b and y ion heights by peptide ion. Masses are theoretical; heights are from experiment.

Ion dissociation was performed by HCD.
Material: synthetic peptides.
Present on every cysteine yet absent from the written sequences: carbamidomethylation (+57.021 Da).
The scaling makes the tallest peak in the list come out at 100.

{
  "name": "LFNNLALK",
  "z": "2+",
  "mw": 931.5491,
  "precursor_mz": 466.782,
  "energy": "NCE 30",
  "data": {"147.113": [22, "y1"], "260.197": [12, "y2"], "261.160": [16, "b2"], "331.234": [12, "y3"], "410.240": [7, "y7 2+"], "444.318": [6, "y4"], "489.246": [3, "b4"], "558.361": [11, "y5"], "672.404": [100, "y6"], "819.472": [63, "y7"]}
}

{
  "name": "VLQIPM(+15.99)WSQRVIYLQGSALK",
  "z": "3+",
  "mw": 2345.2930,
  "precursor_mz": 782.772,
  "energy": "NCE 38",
  "data": {"147.113": [40, "y1"], "213.160": [58, "b2"], "260.197": [33, "y2"], "331.234": [20, "y3"], "341.218": [100, "b3"], "418.266": [12, "y4"], "454.302": [6, "b4"], "475.287": [27, "y5"], "603.346": [14, "y6"], "677.869": [8, "b11 2+"], "688.406": [4, "y12 2+"], "716.430": [15, "y7"], "731.922": [5, "y13 2+"], "734.411": [4, "b12 2+"], "824.962": [13, "y14 2+"], "879.493": [18, "y8"], "947.006": [27, "y16 2+"], "1354.730": [7, "b11"]}
}

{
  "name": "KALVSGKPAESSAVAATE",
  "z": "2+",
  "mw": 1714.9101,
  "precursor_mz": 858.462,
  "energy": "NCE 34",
  "data": {"148.060": [33, "y1"], "200.139": [19, "b2"], "249.108": [100, "y2"], "313.223": [36, "b3"], "320.145": [11, "y3"], "391.182": [5, "y4"], "412.292": [92, "b4"], "426.769": [3, "b9 2+"], "490.251": [3, "y5"], "491.290": [7, "b10 2+"], "499.324": [24, "b5"], "534.806": [8, "b11 2+"], "556.345": [19, "b6"], "578.322": [15, "b12 2+"], "613.841": [73, "b13 2+"], "663.375": [29, "b14 2+"], "684.440": [54, "b7"], "698.893": [20, "b15 2+"], "734.412": [8, "b16 2+"], "781.493": [4, "b8"], "784.936": [2, "b17 2+"], "852.530": [11, "b9"], "981.573": [14, "b10"], "1032.484": [2, "y11"], "1068.605": [7, "b11"], "1155.637": [4, "b12"], "1226.674": [16, "b13"], "1304.633": [3, "y14"], "1325.742": [11, "b14"], "1396.779": [4, "b15"]}
}

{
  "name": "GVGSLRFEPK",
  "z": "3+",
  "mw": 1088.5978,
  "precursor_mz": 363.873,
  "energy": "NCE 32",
  "data": {"147.113": [34, "y1"], "157.097": [20, "b2"], "187.108": [1, "y3 2+"], "214.119": [1, "b3"], "244.166": [100, "y2"], "373.208": [1, "y3"], "395.235": [2, "y6 2+"], "438.751": [4, "y7 2+"], "467.261": [32, "y8 2+"], "520.277": [3, "y4"], "676.378": [3, "y5"], "789.462": [4, "y6"]}
}

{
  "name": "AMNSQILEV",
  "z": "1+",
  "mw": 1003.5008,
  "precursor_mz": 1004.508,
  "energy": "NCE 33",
  "data": {"203.085": [90, "b2"], "317.128": [100, "b3"], "404.160": [95, "b4"], "532.218": [99, "b5"], "645.302": [91, "b6"]}
}

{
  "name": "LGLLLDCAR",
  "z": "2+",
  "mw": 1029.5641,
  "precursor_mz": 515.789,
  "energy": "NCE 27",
  "data": {"171.113": [12, "b2"], "175.119": [2, "y1"], "246.156": [2, "y2"], "284.197": [56, "b3"], "317.652": [1, "y5 2+"], "374.195": [5, "y6 2+"], "397.281": [17, "b4"], "406.187": [13, "y3"], "430.737": [7, "y7 2+"], "459.247": [1, "y8 2+"], "510.365": [3, "b5"], "521.214": [51, "y4"], "625.392": [1, "b6"], "634.298": [100, "y5"], "747.382": [58, "y6"], "856.460": [1, "b8"], "860.466": [8, "y7"], "917.487": [22, "y8"]}
}

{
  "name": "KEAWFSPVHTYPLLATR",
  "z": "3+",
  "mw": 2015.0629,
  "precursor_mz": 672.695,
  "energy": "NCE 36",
  "data": {"175.119": [19, "y1"], "258.145": [18, "b2"], "329.182": [9, "b3"], "335.716": [4, "y6 2+"], "347.204": [3, "y3"], "460.288": [13, "y4"], "536.301": [10, "y9 2+"], "573.372": [6, "y5"], "634.362": [10, "y11 2+"], "670.425": [100, "y6"], "677.878": [12, "y12 2+"], "749.362": [5, "b6"], "833.488": [42, "y7"], "879.970": [4, "y15 2+"], "934.536": [67, "y8"], "945.483": [22, "b8"], "1071.595": [30, "y9"], "1170.663": [6, "y10"], "1267.716": [19, "y11"], "1501.816": [3, "y13"]}
}

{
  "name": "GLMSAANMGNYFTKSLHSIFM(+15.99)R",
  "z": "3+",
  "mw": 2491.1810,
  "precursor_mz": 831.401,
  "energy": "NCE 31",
  "data": {"171.113": [48, "b2"], "175.119": [36, "y1"], "302.153": [16, "b3"], "389.185": [15, "b4"], "469.223": [13, "y3"], "669.339": [24, "y5"], "773.398": [15, "y12 2+"], "806.398": [23, "y6"], "830.419": [16, "y13 2+"], "858.930": [86, "y14 2+"], "924.450": [44, "y15 2+"], "981.472": [77, "y16 2+"], "1006.514": [34, "y8"], "1016.990": [100, "y17 2+"], "1052.509": [52, "y18 2+"], "1096.025": [74, "y19 2+"], "1161.545": [28, "y20 2+"]}
}

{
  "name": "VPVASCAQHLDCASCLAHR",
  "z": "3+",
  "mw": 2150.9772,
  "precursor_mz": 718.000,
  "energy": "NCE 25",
  "data": {"175.119": [4, "y1"], "197.128": [32, "b2"], "296.197": [18, "b3"], "367.234": [14, "b4"], "454.266": [3, "b5"], "475.729": [10, "b9 2+"], "487.718": [3, "y8 2+"], "532.271": [5, "b10 2+"], "589.785": [6, "b11 2+"], "670.303": [13, "y11 2+"], "743.362": [13, "y6"], "849.867": [17, "y14 2+"], "893.383": [49, "y15 2+"], "928.901": [100, "y16 2+"], "978.435": [69, "y17 2+"], "1026.962": [41, "y18 2+"], "1089.456": [16, "y9"]}
}

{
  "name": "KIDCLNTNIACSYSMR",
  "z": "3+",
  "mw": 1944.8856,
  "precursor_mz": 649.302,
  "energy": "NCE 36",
  "data": {"175.119": [50, "y1"], "357.213": [7, "b3"], "393.191": [21, "y3"], "517.244": [8, "b4"], "556.255": [24, "y4"], "630.328": [25, "b5"], "643.287": [59, "y5"], "744.371": [10, "b6"], "803.317": [100, "y6"], "874.355": [100, "y7"], "959.461": [45, "b8"], "987.439": [11, "y8"]}
}